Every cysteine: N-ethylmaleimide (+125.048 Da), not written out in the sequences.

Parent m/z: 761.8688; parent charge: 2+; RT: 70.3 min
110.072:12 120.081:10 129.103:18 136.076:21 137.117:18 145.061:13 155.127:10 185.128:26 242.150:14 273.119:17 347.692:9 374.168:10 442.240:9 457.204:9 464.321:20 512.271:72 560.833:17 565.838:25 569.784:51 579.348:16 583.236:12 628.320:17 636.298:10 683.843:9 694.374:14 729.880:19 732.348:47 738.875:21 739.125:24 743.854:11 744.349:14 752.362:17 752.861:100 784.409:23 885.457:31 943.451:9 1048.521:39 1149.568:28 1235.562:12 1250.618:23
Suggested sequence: SGQTTYTGVWDATK(+8) (firm, 99%)
Mods: a heavy SILAC label on K14
Error: +2.6 ppm
Share of listed intensity explained: 42%
Backbone bonds with an ion: 9 of 13
Ion assignments: imm. Y 136.08, y1-18 137.12, b2 145.06, y1 155.13, b3 273.12, b4 374.17, y4 442.24, b5-18 457.20, y5 628.32, prec-18(2+) 752.86, y7 784.41, y8 885.46, y9 1048.52, y10 1149.57, y11 1250.62

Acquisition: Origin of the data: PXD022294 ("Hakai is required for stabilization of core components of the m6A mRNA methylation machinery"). Biological source: Drosophila melanogaster. Sample conditions: strain: S2R+; material: cells; silac mix: Hakai knockdown (heavy) vs lacZ control knockdown (light), forward. The digesting enzyme was trypsin. The peptide ions were fragmented by HCD; the mass spectrometer was Q Exactive Plus.